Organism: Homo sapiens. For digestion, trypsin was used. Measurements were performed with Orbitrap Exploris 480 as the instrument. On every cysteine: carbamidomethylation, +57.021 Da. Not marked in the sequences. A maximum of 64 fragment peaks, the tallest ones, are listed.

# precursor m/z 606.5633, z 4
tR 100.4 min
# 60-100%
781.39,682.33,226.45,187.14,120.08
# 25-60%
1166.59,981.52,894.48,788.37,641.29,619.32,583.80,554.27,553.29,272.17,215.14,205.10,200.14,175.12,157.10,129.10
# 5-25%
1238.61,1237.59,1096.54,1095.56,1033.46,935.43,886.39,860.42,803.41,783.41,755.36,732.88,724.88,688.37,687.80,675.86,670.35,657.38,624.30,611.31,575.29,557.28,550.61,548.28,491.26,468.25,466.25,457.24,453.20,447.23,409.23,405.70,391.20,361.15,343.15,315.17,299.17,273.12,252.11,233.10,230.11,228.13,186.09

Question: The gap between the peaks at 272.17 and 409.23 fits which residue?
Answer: Observed difference: 137.06. Matching residue: histidine (H). Residue mass: 137.06.

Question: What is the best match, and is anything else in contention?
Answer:
1. TLMTQIDGVNLAANSLVESGHPR 99%

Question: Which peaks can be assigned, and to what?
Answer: {"129.10": "internal GV-CO", "157.10": "internal GV", "175.12": "y1", "186.09": "internal AN", "187.14": "a2", "200.14": "internal NL-CO", "205.10": "internal MT-CO", "215.14": "b2", "228.13": "internal NL", "230.11": "internal TQ", "233.10": "internal MT", "272.17": "y2", "273.12": "internal ANS", "299.17": "internal NLA", "315.17": "internal NSL", "343.15": "internal MTQ-H2O", "361.15": "internal MTQ", "391.20": "y7++", "409.23": "y3", "447.23": "b4", "466.25": "y4", "491.26": "y9++", "548.28": "y10++", "553.29": "y5", "557.28": "b5-H2O", "575.29": "b5", "583.80": "y11++", "619.32": "y12++", "675.86": "y13++", "682.33": "y6", "688.37": "b6", "732.88": "y14++", "781.39": "y7", "860.42": "b8", "894.48": "y8", "981.52": "y9", "1095.56": "y10", "1096.54": "y21-NH3++", "1166.59": "y11"}